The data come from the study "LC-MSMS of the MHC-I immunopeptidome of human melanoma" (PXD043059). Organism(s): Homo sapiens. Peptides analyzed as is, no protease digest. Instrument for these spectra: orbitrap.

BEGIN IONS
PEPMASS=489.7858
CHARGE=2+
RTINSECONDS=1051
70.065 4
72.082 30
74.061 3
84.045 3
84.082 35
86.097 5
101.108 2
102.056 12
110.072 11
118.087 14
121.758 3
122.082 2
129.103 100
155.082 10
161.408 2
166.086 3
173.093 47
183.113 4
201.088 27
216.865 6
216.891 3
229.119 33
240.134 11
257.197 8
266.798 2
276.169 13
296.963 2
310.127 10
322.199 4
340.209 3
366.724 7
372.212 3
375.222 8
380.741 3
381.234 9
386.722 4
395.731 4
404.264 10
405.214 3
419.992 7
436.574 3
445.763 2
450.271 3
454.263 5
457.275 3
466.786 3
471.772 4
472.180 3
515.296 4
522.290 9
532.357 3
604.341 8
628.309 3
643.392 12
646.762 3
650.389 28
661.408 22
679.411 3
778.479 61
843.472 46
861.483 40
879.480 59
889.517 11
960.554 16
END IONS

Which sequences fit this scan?
AEKKFKEV
Confidence in the match: 99%

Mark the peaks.
y1 = 118.087, y3 = 375.222, y4 = 522.290, y5 = 650.389, y6 = 778.479, y7++ = 454.263, b2 = 201.088, b4 = 457.275, b5 = 604.341, b6++ = 366.724, b7 = 861.483, y2-H2O = 229.119, y6-H2O++ = 380.741, y6-NH3++ = 381.234, y7-H2O = 889.517, b7-H2O = 843.472, a2 = 173.093, KK internal = 257.197, KF internal = 276.169, KKF internal = 404.264, FKE internal = 405.214, KKFK internal = 532.357, Imm-V = 72.082, Imm-E-H2O = 84.045, Imm-K-NH3 = 84.082, Imm-K = 101.108, Imm-E = 102.056

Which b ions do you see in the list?
b2, b4, b5, b6 and b7.

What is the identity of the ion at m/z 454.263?
Ion y7++ is the peak at m/z 454.263: the last 7 residues (EKKFKEV), charge 2+.

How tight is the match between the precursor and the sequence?
We calculate m/z 489.7846, so the error is +2.5 ppm.

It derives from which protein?
DnaJ homolog subfamily B member 2 (DNAJB2, P25686), residues 42 to 49.